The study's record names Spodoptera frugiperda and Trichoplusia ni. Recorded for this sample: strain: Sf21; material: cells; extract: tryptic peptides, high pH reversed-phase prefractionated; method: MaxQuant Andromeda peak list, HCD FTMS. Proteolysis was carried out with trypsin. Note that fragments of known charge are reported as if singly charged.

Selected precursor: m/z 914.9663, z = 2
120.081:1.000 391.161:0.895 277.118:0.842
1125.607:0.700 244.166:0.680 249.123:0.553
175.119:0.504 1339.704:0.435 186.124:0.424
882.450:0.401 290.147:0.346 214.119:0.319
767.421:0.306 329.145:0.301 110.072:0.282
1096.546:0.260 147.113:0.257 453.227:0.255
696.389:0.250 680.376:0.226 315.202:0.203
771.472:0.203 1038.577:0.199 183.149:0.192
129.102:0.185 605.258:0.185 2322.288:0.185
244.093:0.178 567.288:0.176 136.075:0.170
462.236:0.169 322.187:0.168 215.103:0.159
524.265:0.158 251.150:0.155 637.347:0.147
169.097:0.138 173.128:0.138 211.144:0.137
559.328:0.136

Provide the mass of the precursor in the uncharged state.
Evaluating 2 × (m/z − 1.00728) gives 1827.918 Da.

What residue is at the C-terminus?
Lysine (K)

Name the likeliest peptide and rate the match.
FENVDVSSAIAHLMAPK
Assignment confidence: 99%

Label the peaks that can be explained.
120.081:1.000[Imm-F] 391.161:0.895[b_3] 277.118:0.842[b_2]
1125.607:0.700[y_11] 244.166:0.680[y_2] 249.123:0.553[a_2]
175.119:0.504[n/a] 1339.704:0.435[y_13] 186.124:0.424[internal NV-CO]
882.450:0.401[n/a] 290.147:0.346[n/a] 214.119:0.319[internal NV]
767.421:0.306[y_7] 329.145:0.301[internal NVD] 110.072:0.282[Imm-H]
1096.546:0.260[n/a] 147.113:0.257[y_1] 453.227:0.255[internal AHLM]
696.389:0.250[y_6] 680.376:0.226[n/a] 315.202:0.203[y_3]
771.472:0.203[n/a] 1038.577:0.199[y_10] 183.149:0.192[n/a]
129.102:0.185[y_1-H2O] 605.258:0.185[b_5] 2322.288:0.185[n/a]
244.093:0.178[internal EN] 567.288:0.176[n/a] 136.075:0.170[n/a]
462.236:0.169[n/a] 322.187:0.168[internal IAH] 215.103:0.159[internal VD]
524.265:0.158[n/a] 251.150:0.155[internal HL] 637.347:0.147[n/a]
169.097:0.138[internal AP] 173.128:0.138[n/a] 211.144:0.137[n/a]
559.328:0.136[y_5]

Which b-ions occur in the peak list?
b2, b3 and b5.

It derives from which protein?
FACT complex subunit (LOC118267073, A0A9R0E4E5, Spodoptera frugiperda), residues 163 to 179 (shared; other genes: 1).

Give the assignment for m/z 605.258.
For m/z 605.258, the assignment is b_5: the first 5 residues (FENVD), charge 1+.